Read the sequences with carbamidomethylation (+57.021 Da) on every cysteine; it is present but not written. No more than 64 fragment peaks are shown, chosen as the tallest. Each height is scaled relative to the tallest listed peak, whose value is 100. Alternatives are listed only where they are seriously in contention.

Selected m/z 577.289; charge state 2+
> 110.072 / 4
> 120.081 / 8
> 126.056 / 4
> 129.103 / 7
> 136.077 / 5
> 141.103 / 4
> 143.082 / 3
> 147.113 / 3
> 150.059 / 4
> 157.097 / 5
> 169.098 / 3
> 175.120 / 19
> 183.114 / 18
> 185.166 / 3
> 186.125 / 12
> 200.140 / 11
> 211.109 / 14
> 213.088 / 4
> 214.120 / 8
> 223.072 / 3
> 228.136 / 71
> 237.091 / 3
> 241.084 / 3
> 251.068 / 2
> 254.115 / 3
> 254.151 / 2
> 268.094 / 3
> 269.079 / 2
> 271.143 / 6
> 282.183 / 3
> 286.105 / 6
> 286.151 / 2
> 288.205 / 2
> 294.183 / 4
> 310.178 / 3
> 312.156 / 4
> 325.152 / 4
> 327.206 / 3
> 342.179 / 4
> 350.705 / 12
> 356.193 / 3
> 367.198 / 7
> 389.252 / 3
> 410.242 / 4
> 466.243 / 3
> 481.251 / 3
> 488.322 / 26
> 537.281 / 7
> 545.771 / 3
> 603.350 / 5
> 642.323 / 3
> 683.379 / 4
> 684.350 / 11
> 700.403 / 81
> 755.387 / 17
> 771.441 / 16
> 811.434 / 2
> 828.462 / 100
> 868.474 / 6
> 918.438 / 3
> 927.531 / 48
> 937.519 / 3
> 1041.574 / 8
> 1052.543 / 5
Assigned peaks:
y1 175.120
y3 466.243
y4 537.281
y5 684.350
y6 755.387
y7 868.474
b2 286.105
y2-NH3 286.151
b2-H2O 268.094
b2-NH3 269.079
a1 143.082
imm(F) 120.081
imm(Y) 136.077
Candidates, best first:
1. (ac)-QDIAFAYQR [35%]
Neutral mass: 1152.563 Da

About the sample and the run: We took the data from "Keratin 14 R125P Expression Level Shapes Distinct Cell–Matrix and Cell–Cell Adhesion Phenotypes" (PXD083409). Biological source: Homo sapiens. The sample: material: integrin adhesion complexes from keratinocytes; time: 72 h culture; extract: DTBP-crosslinked integrin adhesion complex isolation, in-gel trypsin digestion. Digestion was done with trypsin. Source instrument: Q Exactive HF.